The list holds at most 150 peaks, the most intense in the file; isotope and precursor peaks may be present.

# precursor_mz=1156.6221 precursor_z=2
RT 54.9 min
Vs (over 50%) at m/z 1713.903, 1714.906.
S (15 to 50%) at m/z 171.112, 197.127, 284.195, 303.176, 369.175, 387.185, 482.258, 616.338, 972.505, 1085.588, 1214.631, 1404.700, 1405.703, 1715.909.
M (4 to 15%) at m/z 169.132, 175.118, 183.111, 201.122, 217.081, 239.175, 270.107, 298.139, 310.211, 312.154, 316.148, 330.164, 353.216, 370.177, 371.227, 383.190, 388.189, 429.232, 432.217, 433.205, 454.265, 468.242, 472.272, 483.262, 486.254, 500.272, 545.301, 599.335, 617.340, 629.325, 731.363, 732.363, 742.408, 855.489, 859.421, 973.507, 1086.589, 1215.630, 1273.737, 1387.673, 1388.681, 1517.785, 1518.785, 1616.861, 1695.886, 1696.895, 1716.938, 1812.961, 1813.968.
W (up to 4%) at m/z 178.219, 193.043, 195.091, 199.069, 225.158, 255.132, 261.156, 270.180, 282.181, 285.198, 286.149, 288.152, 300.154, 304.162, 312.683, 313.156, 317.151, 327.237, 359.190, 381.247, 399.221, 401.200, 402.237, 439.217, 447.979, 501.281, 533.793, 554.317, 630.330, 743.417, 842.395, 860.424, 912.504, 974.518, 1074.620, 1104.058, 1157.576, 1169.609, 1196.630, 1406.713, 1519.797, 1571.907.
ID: AVISEVPVIW[Trp->Kynurenin]EILQDAIEQR 0.90
Modified residues: oxidation to kynurenine on W10 | Molecular formula: C104H170N26O33 | Calculated monoisotopic mass: 2311.2424 Da | Matched intensity: 81% | Bonds covered: 18 of 19 | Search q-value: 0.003 | Protein match: GCN5-related N-acetyltransferase (Fjoh_4884, A5FA95) | Taxon: Flavobacterium johnsoniae
What each peak is:
- 169.13: VP-CO internal
- 171.11: b2+
- 175.12: y1+
- 183.11: IS-H2O internal
- 197.13: VP internal
- 199.07: SE-H2O internal
- 201.12: IS internal
- 217.08: SE internal
- 284.20: b3+
- 285.20: b3+ 13C
- 286.15: y2-NH3+
- 298.14: SEV-H2O internal
- 300.15: DAI internal
- 303.18: y2+
- 304.16: IW[Trp->Kynurenin] internal
- 310.21: PVI internal
- 312.15: ISE-H2O internal
- 313.16: ISE-H2O internal 13C
- 316.15: SEV internal
- 317.15: SEV internal 13C
- 330.16: ISE internal
- 353.22: b4-H2O+
- 371.23: b4+
- 429.23: VISE internal
- 432.22: y3+
- 433.21: IW[Trp->Kynurenin]E internal
- 472.27: a5+
- 482.26: b5-H2O+
- 483.26: b5-H2O+ 13C
- 500.27: b5+
- 545.30: y4+
- 599.34: b6+
- 616.34: y5+
- 617.34: y5+ 13C
- 629.33: PVIW[Trp->Kynurenin]E internal
- 630.33: PVIW[Trp->Kynurenin]E internal 13C
- 731.36: y6+
- 732.36: y6+ 13C
- 742.41: PVIW[Trp->Kynurenin]EI internal
- 743.42: PVIW[Trp->Kynurenin]EI internal 13C
- 842.40: y7-NH3+
- 859.42: y7+
- 860.42: y7+ 13C
- 972.51: y8+
- 973.51: y8+ 13C
- 974.52: y8+ 13C2
- 1085.59: y9+
- 1086.59: y9+ 13C
- 1214.63: y10+
- 1215.63: y10+ 13C
- 1387.67: y11-NH3+
- 1388.68: y11-NH3+ 13C
- 1404.70: y11+
- 1405.70: y11+ 13C
- 1406.71: y11+ 13C2
- 1517.79: y12+
- 1518.79: y12+ 13C
- 1519.80: y12+ 13C2
- 1616.86: y13+
- 1695.89: y14-H2O+
- 1696.90: b15+
- 1713.90: y14+
- 1714.91: y14+ 13C
- 1715.91: y14+ 13C2
- 1812.96: y15+
- 1813.97: y15+ 13C

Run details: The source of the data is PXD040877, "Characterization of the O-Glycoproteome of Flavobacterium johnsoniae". Material from Flavobacterium johnsoniae UW101 was analysed. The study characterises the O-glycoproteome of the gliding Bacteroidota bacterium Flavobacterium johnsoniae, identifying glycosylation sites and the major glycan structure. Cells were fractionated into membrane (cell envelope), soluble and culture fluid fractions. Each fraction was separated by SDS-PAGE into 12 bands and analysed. enzyme=trypsin. MS/MS acquired on Orbitrap Fusion Lumos.